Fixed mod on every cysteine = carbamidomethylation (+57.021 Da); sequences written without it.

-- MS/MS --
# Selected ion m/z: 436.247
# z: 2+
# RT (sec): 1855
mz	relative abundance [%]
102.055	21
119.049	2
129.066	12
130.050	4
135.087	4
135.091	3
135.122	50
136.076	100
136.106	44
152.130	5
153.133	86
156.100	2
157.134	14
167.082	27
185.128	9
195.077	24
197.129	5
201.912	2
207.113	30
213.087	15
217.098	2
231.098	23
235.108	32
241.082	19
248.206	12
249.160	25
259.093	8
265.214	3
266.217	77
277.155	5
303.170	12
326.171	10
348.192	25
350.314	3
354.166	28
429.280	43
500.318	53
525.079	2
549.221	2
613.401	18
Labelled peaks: a(1) (102.055), y(1)-H2O (135.122), imm Y (136.076), y(1)-NH3 (136.106), y(1) (153.133), internal LA-CO (157.134), internal LA (185.128), internal AY-CO (207.113), a(2) (231.098), internal AY (235.108), b(2)-H2O (241.082), y(2)-H2O (248.206), internal YL-CO (249.160), b(2) (259.093), y(2) (266.217), internal YL (277.155), internal LAY (348.192), b(3)-H2O (354.166), y(3) (429.280), y(4) (500.318), y(5) (613.401)
Best hit: EELAYLK[Label:13C(6)], 99%
Mods: a heavy SILAC label on K7
Theoretical neutral mass: 870.4794 Da
Intensity explained: 84%
Bonds covered: 5 of 6
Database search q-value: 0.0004
Precursor neutral mass: 870.479 Da
Order not shown by the fragments: none

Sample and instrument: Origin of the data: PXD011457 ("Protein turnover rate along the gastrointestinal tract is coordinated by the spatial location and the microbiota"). Taxonomy: Mus musculus. The sample: treatment: germ-free. Cleaved with trypsin. These are HCD spectra.